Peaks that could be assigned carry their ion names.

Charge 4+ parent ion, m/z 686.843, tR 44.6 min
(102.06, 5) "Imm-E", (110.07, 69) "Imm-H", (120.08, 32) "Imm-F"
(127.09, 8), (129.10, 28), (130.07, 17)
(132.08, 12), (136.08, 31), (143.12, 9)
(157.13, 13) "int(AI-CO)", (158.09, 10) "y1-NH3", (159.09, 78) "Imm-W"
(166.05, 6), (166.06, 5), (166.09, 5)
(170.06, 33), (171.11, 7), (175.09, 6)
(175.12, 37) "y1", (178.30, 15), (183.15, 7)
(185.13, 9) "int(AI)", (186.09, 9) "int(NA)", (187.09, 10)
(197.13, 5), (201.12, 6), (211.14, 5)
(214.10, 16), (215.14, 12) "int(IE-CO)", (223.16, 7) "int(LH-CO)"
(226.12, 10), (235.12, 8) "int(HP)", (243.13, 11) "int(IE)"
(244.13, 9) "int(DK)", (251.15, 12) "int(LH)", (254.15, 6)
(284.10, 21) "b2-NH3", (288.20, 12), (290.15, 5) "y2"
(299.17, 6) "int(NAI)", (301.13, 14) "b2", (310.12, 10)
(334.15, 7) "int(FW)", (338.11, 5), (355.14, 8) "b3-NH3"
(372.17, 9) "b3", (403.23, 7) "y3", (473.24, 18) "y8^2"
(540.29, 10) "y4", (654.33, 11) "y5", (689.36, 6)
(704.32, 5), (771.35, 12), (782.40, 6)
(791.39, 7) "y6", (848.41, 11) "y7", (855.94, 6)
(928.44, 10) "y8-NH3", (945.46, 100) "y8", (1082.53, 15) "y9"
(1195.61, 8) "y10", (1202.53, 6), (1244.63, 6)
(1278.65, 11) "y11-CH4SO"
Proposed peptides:
1) WNAIELDKFWVM[+15.9949]LHPGHNHLDR, 99%
Elemental formula: C126H182N36O32S
Cleavages seen: 12 of 21
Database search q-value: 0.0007
Measured neutral mass: 2743.343 Da

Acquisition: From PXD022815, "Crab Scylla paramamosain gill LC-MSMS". Material from Scylla paramamosain was analysed. Label-free proteomics of mud crab gills to study responses to low (5 ppt) and high (33 ppt) salinity compared with 25 ppt control, after 6 hours and 10 days of exposure. Three individuals per group were sampled. Proteins were subjected to digestion with trypsin. Spectra were acquired by HCD fragmentation; the instrument was Orbitrap Fusion Lumos.